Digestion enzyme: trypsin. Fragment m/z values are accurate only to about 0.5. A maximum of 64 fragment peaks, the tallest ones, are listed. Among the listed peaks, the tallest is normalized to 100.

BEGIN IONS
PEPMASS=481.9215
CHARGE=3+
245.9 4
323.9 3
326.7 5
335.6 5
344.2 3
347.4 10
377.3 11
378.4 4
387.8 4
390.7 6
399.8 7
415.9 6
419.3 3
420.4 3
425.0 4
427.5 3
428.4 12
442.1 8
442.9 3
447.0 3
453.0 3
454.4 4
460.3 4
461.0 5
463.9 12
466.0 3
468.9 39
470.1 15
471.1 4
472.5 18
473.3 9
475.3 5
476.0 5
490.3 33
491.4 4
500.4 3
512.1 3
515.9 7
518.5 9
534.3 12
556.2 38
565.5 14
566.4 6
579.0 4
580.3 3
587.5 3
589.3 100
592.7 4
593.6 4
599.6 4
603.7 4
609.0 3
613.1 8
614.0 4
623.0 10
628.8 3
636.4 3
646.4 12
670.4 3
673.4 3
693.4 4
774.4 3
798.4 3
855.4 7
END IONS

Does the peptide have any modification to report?
No modification to report.

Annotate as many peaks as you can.
589.3 -> y5, 468.9 -> b9-H2O++, 490.3 -> y4, 646.4 -> y6, 428.4 -> b8++, 534.3 -> b10++, 377.3 -> y3, 855.4 -> b8, 335.6 -> b6++, 491.4 -> y4 13C, 378.4 -> y3 13C, 774.4 -> y7, 670.4 -> b6, 798.4 -> b7

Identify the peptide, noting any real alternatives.
HIFNTGQGVIMAR [0.99]

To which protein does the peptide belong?
Deoxynucleoside kinase domain-containing protein (A0A8W8MEW5), residues 173 to 185 (shared; other genes: 5).

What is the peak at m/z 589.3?
The peak at m/z 589.3 is the ion y5, which here means the last 5 residues (VIMAR), charge 1+.

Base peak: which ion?
Assignment for m/z 589.3: y5, i.e. the last 5 residues (VIMAR), charge 1+.

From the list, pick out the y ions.
y3, y4, y5, y6 and y7.